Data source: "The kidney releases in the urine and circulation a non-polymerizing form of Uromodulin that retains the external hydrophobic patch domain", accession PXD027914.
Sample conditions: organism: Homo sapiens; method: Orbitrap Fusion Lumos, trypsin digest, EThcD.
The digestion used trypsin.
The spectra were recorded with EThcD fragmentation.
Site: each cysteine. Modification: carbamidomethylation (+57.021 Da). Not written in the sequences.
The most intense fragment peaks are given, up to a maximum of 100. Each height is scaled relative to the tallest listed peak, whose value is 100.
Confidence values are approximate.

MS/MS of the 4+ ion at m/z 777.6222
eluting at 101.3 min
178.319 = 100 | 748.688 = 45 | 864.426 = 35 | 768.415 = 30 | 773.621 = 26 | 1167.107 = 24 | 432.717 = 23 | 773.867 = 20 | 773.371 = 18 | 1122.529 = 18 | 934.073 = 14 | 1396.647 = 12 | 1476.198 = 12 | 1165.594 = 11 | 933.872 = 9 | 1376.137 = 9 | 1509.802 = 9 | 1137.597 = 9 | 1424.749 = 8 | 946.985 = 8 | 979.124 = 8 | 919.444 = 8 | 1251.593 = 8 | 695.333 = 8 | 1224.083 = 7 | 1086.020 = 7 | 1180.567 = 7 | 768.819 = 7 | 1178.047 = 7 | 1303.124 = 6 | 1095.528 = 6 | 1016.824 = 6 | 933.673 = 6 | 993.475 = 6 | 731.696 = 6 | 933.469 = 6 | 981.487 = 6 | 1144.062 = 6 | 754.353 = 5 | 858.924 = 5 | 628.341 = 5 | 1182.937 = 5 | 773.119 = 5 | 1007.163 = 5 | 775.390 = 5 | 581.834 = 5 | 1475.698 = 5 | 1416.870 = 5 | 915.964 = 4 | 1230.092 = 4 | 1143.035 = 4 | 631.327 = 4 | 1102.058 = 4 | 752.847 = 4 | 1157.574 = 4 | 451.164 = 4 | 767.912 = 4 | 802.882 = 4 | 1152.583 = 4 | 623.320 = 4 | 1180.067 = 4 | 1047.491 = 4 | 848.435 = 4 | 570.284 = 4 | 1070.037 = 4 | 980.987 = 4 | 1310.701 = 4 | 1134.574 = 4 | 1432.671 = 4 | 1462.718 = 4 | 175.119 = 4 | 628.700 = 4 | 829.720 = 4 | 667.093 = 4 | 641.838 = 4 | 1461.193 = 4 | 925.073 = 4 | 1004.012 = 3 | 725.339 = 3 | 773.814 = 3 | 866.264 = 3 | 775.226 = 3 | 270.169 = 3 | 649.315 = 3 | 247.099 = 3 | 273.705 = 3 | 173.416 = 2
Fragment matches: y1+ 175.119, y5+ 623.320, y8+ 864.426, y8++ 432.717, y18++ 993.475, z9+ 919.444, z21++ 1143.035, b10+ 1122.529, b20+++ 748.688, c10++ 570.284, c12++ 695.333, c13++ 752.847, c15++ 858.924, c17++ 980.987, c19++ 1095.528, c23++ 1251.593, c27++ 1475.698, precursor-H2O++++ 773.119, precursor-NH3++++ 773.371, precursor-NH3++++ isotope 773.621, precursor-NH3++++ 2nd isotope 773.867, c17++ isotope 981.487, c27++ isotope 1476.198
Sequences that fit:
1. QGKVPHCDLSSYDVIIMDNAPSGTM[Oxidation]LSR | 0.90
Modifications: oxidation on M25
Molecular formula: C130H211N37O45S3
Theoretical neutral mass: 3106.4522 Da
Precursor error: +2.4 ppm
Bonds covered: 10 of 27
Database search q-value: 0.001
Residues whose order the peaks leave open: Q1-C7, D8-S10, S11-Y12, V14-I15, I16-M17, D18-N19, P21-G23, T24-S27